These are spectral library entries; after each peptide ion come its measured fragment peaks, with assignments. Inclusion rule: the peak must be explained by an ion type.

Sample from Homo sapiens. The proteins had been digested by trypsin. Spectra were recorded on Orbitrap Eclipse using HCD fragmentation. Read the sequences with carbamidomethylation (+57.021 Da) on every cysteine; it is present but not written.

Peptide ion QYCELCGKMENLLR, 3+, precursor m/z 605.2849
-----
{133.043, 28} <immonium C(cam)>
{136.075, 14} <immonium Y>
{175.119, 26} <y1>
{186.123, 13} <int. GK>
{264.134, 19} <a2>
{274.119, 56} <b2-H2O>
{288.203, 10} <y2>
{290.081, 27} <int. CE>
{292.130, 26} <b2>
{346.155, 8} <int. CGK>
{403.166, 8} <int. CEL>
{435.135, 26} <b3-NH3>
{452.259, 10} <y7++>
{480.770, 14} <y8++>
{508.248, 8} <y12+++>
{515.332, 22} <y4>
{560.786, 60} <y9++>
{563.193, 13} <b4-H2O>
{599.283, 100} <prec-H2O+++>
{617.326, 40} <y10++>
{644.374, 37} <y5>
{672.843, 17} <y11-H2O++>
{676.279, 14} <b5-H2O>
{681.848, 27} <y11++>
{753.355, 10} <y12-NH3++>
{761.865, 52} <y12++>
{775.414, 74} <y6>
{843.396, 12} <y13++>
{893.330, 9} <b7-H2O>
{903.504, 9} <y7>
{960.530, 33} <y8>
{1120.564, 22} <y9>
-----
Conf.: very strong, 99%

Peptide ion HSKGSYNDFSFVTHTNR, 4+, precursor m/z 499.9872
-----
{110.071, 47} <immonium H>
{120.080, 64} <immonium F>
{136.075, 37} <immonium Y>
{175.119, 17} <y1>
{201.123, 27} <int. VT>
{207.113, 15} <int. FS-CO>
{225.098, 12} <b2>
{230.076, 8} <int. ND>
{235.108, 30} <int. FS>
{239.112, 8} <int. TH>
{264.138, 23} <y4++>
{289.162, 12} <y2>
{305.657, 8} <y5-H2O++>
{314.662, 21} <y5++>
{321.654, 10} <b6-H2O++>
{330.658, 8} <b6++>
{364.197, 14} <y6++>
{379.166, 9} <b7-NH3++>
{390.210, 48} <y3>
{437.730, 13} <y7++>
{445.195, 24} <b8++>
{472.239, 11} <y8-H2O++>
{481.247, 35} <y8++>
{495.489, 19} <prec-H2O++++>
{495.736, 13} <prec-NH3++++>
{527.270, 58} <y4>
{553.243, 11} <b10-H2O++>
{554.782, 22} <y9++>
{610.304, 11} <y5-H2O>
{612.296, 24} <y10++>
{626.780, 12} <b11-H2O++>
{627.272, 7} <b11-NH3++>
{628.317, 100} <y5>
{632.319, 9} <a6>
{642.307, 10} <b6-H2O>
{660.314, 14} <b6>
{727.384, 39} <y6>
{874.455, 16} <y7>
{961.488, 20} <y8>
-----
Conf.: very strong, 99%

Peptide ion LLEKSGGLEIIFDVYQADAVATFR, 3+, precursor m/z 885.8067
-----
{120.081, 10} <immonium F>
{136.076, 11} <immonium Y>
{322.189, 12} <y2>
{376.188, 14} <int. IFD>
{423.241, 15} <y3>
{494.273, 35} <y4>
{593.337, 14} <y5>
{664.389, 27} <y6>
{708.399, 27} <b13++>
{779.410, 56} <y7>
{850.451, 67} <y8>
{927.524, 65} <b9>
{978.512, 68} <y9>
{1040.615, 87} <b10>
{1141.576, 100} <y10>
{1153.697, 21} <b11>
{1240.628, 22} <y11>
{1355.654, 29} <y12>
{1502.744, 23} <y13>
-----
Conf.: very strong, 99%

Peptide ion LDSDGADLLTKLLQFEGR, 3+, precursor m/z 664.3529
-----
{175.118, 32} <y1>
{201.123, 59} <a2>
{229.118, 62} <b2>
{636.315, 49} <y5>
{716.916, 22} <y12++>
{749.392, 44} <y6>
{780.943, 47} <y14++>
{781.443, 49} <y14++ 13C>
{862.476, 38} <y7>
{881.972, 100} <y16++>
{939.484, 35} <y17++>
{939.987, 79} <y17++ 13C>
{990.574, 29} <y8>
{1091.633, 46} <y9>
{1204.693, 25} <y10>
-----
Conf.: very strong, 99%